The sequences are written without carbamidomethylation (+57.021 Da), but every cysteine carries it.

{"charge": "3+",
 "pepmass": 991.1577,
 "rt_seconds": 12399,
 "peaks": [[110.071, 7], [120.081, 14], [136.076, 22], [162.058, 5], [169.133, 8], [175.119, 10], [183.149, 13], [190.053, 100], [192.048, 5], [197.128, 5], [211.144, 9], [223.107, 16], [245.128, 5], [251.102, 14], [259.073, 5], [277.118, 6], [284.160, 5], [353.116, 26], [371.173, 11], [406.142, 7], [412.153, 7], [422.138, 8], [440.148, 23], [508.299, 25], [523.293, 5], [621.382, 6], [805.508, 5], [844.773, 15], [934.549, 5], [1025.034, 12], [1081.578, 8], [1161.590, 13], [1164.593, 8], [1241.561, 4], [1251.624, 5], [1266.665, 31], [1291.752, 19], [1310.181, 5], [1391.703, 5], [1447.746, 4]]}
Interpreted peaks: immonium H at 110.071; immonium F at 120.081; immonium Y at 136.076; a1 at 162.058; y1 at 175.119; internal PL-CO at 183.149; b1 at 190.053; internal PL at 211.144; internal YS-CO at 223.107; internal PF at 245.128; internal YS at 251.102; internal EF at 277.118; b2 at 353.116; internal PLC at 371.173; a3 at 412.153; b3-H2O at 422.138; b3 at 440.148; y4 at 508.299; y5 at 621.382; y7 at 805.508; y21+++ at 844.773; y8 at 934.549; y17++ at 1025.034; y18++ at 1081.578; y19++ at 1161.590; y21++ at 1266.665; y11 at 1291.752; y22++ at 1310.181; y23++ at 1391.703
Assignment: (+42.01)-M(+15.99)YSPLCLTQDEFHPFIEALLPHVR, probability 90%; alternatively (+42.01)-M(+15.99)YSPICLTQDEFHPFIEALLPHVR, probability 10%
Chemical formula: C136H203N33O38S2 | Precursor mass error: +3.5 ppm | Share of listed intensity explained: 88% | Backbone bonds with an ion: 12 of 23 | Residues the ladder does not order: P4-L5, T8-H13, P14-I16, A18-L19, P21-V23

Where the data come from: Sample species: Homo sapiens. The study characterizes the proteome of organ-confined prostate tumors and adjacent non-malignant prostate tissue from formalin-fixed paraffin-embedded radical prostatectomy specimens. Each sample was spiked with a Super-SILAC reference and fractionated before LC-MS/MS; this part holds a subset of the tumor and non-malignant samples. Recorded for this sample: material: prostate tissue (FFPE radical prostatectomy); extract: whole cell protein extract, SAX fractionated; method: Super-SILAC spike-in reference, Q Exactive. Peptides were generated by digestion with trypsin. Peptide fragmentation: HCD.